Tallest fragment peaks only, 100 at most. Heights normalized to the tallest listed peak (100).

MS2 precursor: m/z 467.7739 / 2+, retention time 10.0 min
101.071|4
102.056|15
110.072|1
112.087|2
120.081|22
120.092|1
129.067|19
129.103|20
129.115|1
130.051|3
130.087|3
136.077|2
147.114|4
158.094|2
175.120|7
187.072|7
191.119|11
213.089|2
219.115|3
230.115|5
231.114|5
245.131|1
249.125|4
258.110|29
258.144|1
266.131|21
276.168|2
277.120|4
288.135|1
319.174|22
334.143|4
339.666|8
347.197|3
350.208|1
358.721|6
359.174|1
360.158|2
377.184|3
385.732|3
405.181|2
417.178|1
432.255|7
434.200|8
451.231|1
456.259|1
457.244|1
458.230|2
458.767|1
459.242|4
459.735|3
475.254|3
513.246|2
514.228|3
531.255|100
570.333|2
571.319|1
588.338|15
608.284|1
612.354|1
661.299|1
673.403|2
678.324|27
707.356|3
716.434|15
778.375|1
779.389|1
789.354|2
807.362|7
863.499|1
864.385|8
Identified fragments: 101.071 [imm(Q)]; 102.056 [imm(E)]; 120.081 [imm(F)]; 129.103 [y1-H2O]; 130.087 [y1-NH3]; 147.114 [y1]; 191.119 [a2]; 219.115 [b2]; 258.144 [y2-H2O]; 347.197 [y3]; 350.208 [y6-NH3++]; 358.721 [y6++]; 432.255 [y7++]; 457.244 [y4-H2O]; 458.230 [y4-NH3]; 458.767 [prec-H2O++]; 475.254 [y4]; 588.338 [y5]; 716.434 [y6]; 863.499 [y7]
Ranked matches:
  AFKLQAEK 99%
Elemental formula: C43H71N11O12; Mass error: +5.2 ppm; Matched intensity: 29%; Cleavages seen: 6 of 7; Stretches of unproven order: A6-E7
Another precursor seems to contribute: AGEFPDGSR (2+, m/z 468.22): 129.067 [b2]; 175.120 [y1]; 258.110 [b3]; 319.174 [y3]; 405.181 [b4]; 434.200 [y4]; 531.255 [y5]; 678.324 [y6]; 807.362 [y7]; 864.385 [y8]

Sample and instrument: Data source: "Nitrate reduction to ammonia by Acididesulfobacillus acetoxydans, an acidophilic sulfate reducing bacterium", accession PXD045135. Species sampled: Acididesulfobacillus acetoxydans. Sample conditions: strain: DSM 29876; material: cells; medium: anoxic basal medium with glycerol and yeast extract; time: mid-exponential phase; treatment: sulfate as electron acceptor (20 mM sulfate). Proteins were cut into peptides with trypsin. Instrument: Orbitrap Exploris 480, HCD.